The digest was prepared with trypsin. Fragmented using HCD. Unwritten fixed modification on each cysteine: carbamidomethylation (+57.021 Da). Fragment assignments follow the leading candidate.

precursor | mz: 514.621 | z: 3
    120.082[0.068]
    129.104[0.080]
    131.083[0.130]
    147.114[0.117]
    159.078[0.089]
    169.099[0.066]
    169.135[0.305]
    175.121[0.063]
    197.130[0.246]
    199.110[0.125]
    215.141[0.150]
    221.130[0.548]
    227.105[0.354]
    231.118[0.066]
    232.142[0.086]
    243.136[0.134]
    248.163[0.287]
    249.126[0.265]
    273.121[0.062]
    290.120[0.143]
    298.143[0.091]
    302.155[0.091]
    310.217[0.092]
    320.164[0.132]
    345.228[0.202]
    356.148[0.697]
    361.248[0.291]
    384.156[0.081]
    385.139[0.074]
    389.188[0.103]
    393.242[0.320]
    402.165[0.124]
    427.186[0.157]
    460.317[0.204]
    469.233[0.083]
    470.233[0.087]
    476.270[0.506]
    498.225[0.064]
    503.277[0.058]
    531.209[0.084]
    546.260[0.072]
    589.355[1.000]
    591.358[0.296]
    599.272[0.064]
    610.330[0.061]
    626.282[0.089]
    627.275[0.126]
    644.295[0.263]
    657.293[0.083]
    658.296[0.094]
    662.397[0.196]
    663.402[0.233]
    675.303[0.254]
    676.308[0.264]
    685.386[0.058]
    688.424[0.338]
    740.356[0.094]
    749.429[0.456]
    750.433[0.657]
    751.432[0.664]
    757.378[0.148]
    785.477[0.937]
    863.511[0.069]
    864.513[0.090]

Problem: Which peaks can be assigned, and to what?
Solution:
175.121	y1
232.142	y2
345.228	y3
476.270	y4
589.355	y5
688.424	y6
785.477	y7
393.242	y7++
243.136	b2
644.295	b6
757.378	b7
427.186	b4-NH3
498.225	b5-NH3
626.282	b6-H2O
740.356	b7-NH3
215.141	a2
273.121	int SNA
302.155	int MLG
310.217	int LPV
402.165	int ESNA

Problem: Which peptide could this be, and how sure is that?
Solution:
1. IESNAELPVLMLGR (confidence 99%)

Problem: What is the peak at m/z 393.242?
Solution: At m/z 393.242: y7++, corresponding to the last 7 residues (PVLMLGR), charge 2+.

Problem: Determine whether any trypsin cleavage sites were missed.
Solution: None were missed.

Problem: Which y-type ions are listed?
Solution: y1, y2, y3, y4, y5, y6 and y7.